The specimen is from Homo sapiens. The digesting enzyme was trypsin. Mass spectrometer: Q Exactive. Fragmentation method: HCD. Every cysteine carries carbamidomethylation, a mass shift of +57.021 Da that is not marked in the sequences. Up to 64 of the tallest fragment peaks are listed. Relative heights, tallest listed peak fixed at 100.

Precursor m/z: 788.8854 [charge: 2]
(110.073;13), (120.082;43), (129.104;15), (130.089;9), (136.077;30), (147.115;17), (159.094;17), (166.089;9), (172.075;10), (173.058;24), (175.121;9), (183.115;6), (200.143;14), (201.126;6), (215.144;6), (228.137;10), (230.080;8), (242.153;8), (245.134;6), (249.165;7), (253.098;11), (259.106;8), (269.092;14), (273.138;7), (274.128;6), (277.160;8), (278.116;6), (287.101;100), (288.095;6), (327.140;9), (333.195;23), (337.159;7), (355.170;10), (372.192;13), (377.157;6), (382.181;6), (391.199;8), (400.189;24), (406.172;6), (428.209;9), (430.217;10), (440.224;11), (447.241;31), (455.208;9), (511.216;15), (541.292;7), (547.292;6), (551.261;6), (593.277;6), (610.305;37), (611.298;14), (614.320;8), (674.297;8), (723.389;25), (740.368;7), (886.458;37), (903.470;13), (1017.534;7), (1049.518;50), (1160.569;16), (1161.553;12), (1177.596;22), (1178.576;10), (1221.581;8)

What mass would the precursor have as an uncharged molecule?
Result 1575.756 Da; calc: (m/z − 1.00728) × 2.

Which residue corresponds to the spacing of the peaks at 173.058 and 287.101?
A residue mass of 114.043, that of asparagine (N), matches the observed gap of 114.043.

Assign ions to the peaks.
y1 +K 147.115 | y2 +W 333.195 | y3 +N 447.241 | y4 +Y 610.305 | y5 +L 723.389 | y6 +Y 886.458 | y7 +Y 1049.518 | y8 +Q 1177.596 | b2 +DG 173.058 | b3 +N 287.101 | b4 +L 400.189 | y1-H2O 129.104 | y1-NH3 130.089 | y3-NH3 430.217 | y4-NH3 593.277 | y8-NH3 1160.569 | b3-H2O 269.092 | b4-H2O 382.181 | b5-NH3 511.216 | b6-NH3 674.297 | a3 259.106 | a4 372.192 | int. GN 172.075 | int. NL-CO 200.143 | int. NL 228.137 | int. LQ 242.153 | int. YL-CO 249.165 | int. YL 277.160 | int. YN 278.116 | int. YY 327.140 | int. LYN 391.199 | int. YYL 440.224 | Y immonium 136.077 | W immonium 159.094

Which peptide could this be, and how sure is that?
DGNLQYYLYNWK
Match confidence: 0.99

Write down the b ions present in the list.
b2, b3 and b4.

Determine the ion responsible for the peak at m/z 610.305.
m/z 610.305 = y4; the last 4 residues (YNWK), charge 1+.

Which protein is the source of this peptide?
Glycylpeptide N-tetradecanoyltransferase 1 (NMT1, P30419), residues 471 to 482.

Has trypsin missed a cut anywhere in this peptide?
No site was missed.